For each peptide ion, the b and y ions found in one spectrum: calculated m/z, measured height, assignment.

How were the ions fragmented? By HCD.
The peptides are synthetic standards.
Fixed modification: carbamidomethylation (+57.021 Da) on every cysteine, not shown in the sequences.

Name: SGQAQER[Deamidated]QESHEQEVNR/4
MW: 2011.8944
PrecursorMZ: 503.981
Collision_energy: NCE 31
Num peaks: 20
145.061 290 b2
175.119 70 y1
273.119 40 b3
289.162 70 y2
388.230 90 y3
456.220 70 y7++
471.555 30 y11+++
499.736 290 y8++
508.226 40 b9++
514.569 100 y12+++
517.273 120 y4
557.256 270 y13+++
575.587 80 b15+++
580.935 999 y14+++
623.621 260 y15+++
642.628 460 y16+++
645.331 230 y5
774.374 250 y6
835.380 40 y13++
870.898 70 y14++

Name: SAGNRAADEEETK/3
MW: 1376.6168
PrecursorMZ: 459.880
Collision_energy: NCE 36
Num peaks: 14
147.113 749 y1
159.076 599 b2
248.160 999 y2
377.203 140 y3
486.242 30 b5
506.246 120 y4
581.770 40 y10++
610.281 799 y11++
635.288 170 y5
645.800 200 y12++
743.343 30 b8
750.315 130 y6
821.352 50 y7
892.389 90 y8

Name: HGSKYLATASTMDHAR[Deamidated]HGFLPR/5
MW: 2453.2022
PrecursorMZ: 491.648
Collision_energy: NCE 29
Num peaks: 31
175.119 80 y1
195.088 290 b2
272.172 460 y2
282.120 170 b3
287.143 280 b5++
343.685 380 b6++
363.706 999 y6++
364.533 220 y9+++
379.203 190 b7++
385.256 390 y3
410.215 230 b4
442.248 50 y7++
477.767 60 y8++
500.902 40 b14+++
509.249 240 y13+++
532.324 260 y4
532.928 220 y14+++
546.297 270 y9++
566.611 290 y15+++
573.278 70 b5
589.346 759 y5
590.290 60 y16+++
603.810 180 y10++
669.330 180 y11++
682.319 100 b13++
686.362 50 b6
719.854 220 y12++
726.405 619 y6
763.370 450 y13++
798.889 340 y14++
849.412 130 y15++

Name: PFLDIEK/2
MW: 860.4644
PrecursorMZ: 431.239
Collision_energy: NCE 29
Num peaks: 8
147.113 240 y1
245.128 180 b2
276.155 190 y2
389.239 220 y3
473.239 280 b4
504.266 210 y4
617.350 809 y5
764.419 999 y6

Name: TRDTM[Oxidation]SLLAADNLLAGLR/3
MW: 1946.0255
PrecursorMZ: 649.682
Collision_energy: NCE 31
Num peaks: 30
175.119 160 y1
288.203 40 y2
311.137 30 b5++
345.224 310 y3
354.653 130 b6++
411.195 240 b7++
416.262 729 y4
467.737 250 b8++
474.231 10 b4
503.255 160 b9++
529.346 999 y5
538.774 50 b10++
596.287 50 b11++
621.266 100 b5
642.430 250 y6
653.309 70 b12++
708.298 460 b6
709.851 200 b13++
756.473 340 y7
821.382 789 b7
871.500 529 y8
934.466 450 b8
942.537 569 y9
1005.503 240 b9
1013.574 529 y10
1076.541 70 b10
1126.658 190 y11
1191.567 80 b11
1305.610 110 b12
1418.694 10 b13

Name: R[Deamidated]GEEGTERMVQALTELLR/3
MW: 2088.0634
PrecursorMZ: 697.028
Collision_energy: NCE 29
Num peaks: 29
175.119 70 y1
215.114 30 b2
288.203 50 y2
316.192 50 y5++
344.156 40 b3
372.734 40 y6++
401.287 100 y3
472.282 50 y8++
473.199 10 b4
521.816 10 y9++
524.230 10 b9++
530.330 210 y4
573.764 50 b10++
631.377 739 y5
637.793 30 b11++
665.387 50 y11++
673.312 30 b12++
729.909 150 y12++
744.461 360 y6
780.432 180 y13++
808.943 999 y14++
815.499 549 y7
873.464 629 y15++
937.986 160 y16++
943.557 450 y8
957.983 80 b17++
966.496 380 y17++
1042.625 50 y9
1173.666 10 y10

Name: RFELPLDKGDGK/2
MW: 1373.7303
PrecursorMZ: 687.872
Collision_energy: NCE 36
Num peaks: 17
147.113 350 y1
204.134 579 y2
319.161 190 y3
376.183 350 y4
433.219 330 b3
504.278 350 y5
528.795 40 b9++
546.303 410 b4
586.309 200 b10++
619.305 80 y6
756.440 230 b6
829.441 200 y8
871.467 999 b7
942.525 70 y9
999.562 200 b8
1171.611 180 b10
1228.632 60 b11

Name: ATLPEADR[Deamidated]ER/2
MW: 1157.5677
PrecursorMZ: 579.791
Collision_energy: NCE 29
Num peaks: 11
173.092 70 b2
175.119 20 y1
304.162 10 y2
437.207 999 y7++
461.247 20 y3
493.749 170 y8++
576.274 40 y4
647.311 100 y5
776.353 70 y6
873.406 529 y7
986.490 30 y8

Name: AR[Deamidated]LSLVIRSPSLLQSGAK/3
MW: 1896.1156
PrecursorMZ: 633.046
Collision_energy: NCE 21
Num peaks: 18
229.130 270 b2
342.214 140 b3
429.246 20 b4
450.761 20 y9++
455.795 10 b8++
499.311 20 b9++
542.330 10 b5
572.328 90 y11++
603.346 20 y6
628.870 250 y12++
641.398 10 b6
678.404 340 y13++
734.946 170 y14++
778.462 689 y15++
803.462 10 y8
835.004 999 y16++
900.515 30 y9
987.547 20 y10

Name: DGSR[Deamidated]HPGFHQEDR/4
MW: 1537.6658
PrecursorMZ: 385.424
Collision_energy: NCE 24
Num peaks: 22
173.056 90 b2
175.119 80 y1
260.088 10 b3
274.127 60 y4++
277.620 10 b5++
290.146 90 y2
329.154 549 y8+++
342.657 70 y5++
374.841 380 y9+++
416.191 50 y6++
419.188 110 y3
427.202 50 y10+++
444.702 160 y7++
456.213 120 y11+++
475.220 509 y12+++
493.228 999 y8++
547.247 160 y4
561.757 360 y9++
640.300 10 y10++
684.306 40 y5
888.396 50 y7
985.449 20 y8

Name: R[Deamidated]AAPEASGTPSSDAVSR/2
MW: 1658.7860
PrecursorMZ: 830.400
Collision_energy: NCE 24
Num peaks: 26
175.119 20 y1
229.130 90 b2
262.151 60 y2
300.167 390 b3
361.219 20 y3
432.257 40 y4
526.262 30 b5
547.283 10 y5
597.299 50 b6
634.315 20 y6
680.821 999 y14++
684.331 30 b7
716.339 390 y15++
721.348 10 y7
741.353 10 b8
751.858 30 y16++
818.400 440 y8
842.400 80 b9
919.448 50 y9
976.469 180 y10
1063.501 210 y11
1134.539 100 y12
1263.581 20 y13
1360.634 370 y14
1398.650 10 b15
1431.671 50 y15

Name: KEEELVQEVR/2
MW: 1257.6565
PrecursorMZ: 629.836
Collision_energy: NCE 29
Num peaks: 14
175.119 100 y1
258.145 70 b2
274.187 420 y2
372.224 70 y6++
387.187 50 b3
531.289 200 y4
629.314 679 b5
728.383 60 b6
743.441 310 y6
872.484 300 y7
985.484 90 b8
1001.526 879 y8
1084.552 80 b9
1130.569 999 y9

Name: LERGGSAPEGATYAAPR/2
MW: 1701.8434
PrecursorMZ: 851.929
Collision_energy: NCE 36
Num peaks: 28
175.119 220 y1
243.134 70 b2
272.172 320 y2
343.209 70 y3
399.235 300 b3
414.246 110 y4
477.736 50 b10++
513.254 170 b11++
563.778 120 b12++
577.309 60 y5
600.310 50 b6
671.347 230 b7
678.357 70 y6
730.866 629 y15++
749.394 40 y7
806.416 559 y8
897.442 310 b9
935.458 60 y9
954.464 60 b10
1025.501 60 b11
1032.511 999 y10
1103.548 300 y11
1126.549 190 b12
1190.580 180 y12
1247.601 210 y13
1304.623 599 y14
1360.649 170 b14
1431.686 290 b15